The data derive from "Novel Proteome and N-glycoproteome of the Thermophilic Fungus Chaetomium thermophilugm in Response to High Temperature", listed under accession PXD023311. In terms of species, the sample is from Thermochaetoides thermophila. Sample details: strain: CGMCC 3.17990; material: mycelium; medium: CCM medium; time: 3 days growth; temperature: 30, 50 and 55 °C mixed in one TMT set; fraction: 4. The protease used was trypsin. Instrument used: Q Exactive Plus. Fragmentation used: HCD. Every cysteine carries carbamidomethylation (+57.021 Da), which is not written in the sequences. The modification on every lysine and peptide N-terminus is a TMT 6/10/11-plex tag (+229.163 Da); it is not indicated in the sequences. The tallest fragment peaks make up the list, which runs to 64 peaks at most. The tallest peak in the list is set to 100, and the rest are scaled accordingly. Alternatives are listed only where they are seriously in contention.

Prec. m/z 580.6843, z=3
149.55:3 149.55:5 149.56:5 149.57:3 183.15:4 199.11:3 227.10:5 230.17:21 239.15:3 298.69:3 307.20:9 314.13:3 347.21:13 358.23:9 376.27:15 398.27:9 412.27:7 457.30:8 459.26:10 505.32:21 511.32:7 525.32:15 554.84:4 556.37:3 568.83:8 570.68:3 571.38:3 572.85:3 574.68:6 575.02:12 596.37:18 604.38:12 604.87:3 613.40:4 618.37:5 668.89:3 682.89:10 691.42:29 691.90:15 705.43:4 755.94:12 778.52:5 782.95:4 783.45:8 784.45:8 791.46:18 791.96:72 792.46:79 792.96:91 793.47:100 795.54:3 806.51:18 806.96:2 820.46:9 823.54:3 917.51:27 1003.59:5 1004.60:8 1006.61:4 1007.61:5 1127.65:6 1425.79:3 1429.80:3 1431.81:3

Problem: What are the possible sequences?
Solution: QVRPLPESVEK [0.99]

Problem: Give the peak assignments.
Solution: 691.42 y4, 917.51 y6, 230.17 whole tag, 505.32 y2, 596.37 b3-NH3, 806.51 b5-NH3, 525.32 b7^2, 376.27 y1, 347.21 b4-NH3^2, 575.02 p-H2O^3 iso1, 604.38 y3, 682.89 b10^2, 459.26 y6^2, 358.23 b1, 820.46 y5, 307.20 b3^2, 568.83 b8^2, 457.30 b2, 412.27 b5^2, 574.68 p-H2O^3, 1127.65 y8, 618.37 b9^2, 613.40 b3, 314.13 internal-PES, 298.69 b3-NH3^2, 795.54 a5, 823.54 b5

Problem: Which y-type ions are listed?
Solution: y1, y2, y3, y4, y5, y6 and y8.

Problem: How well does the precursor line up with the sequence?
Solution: By calculation the m/z is 580.6855, which means an error of -2.1 ppm.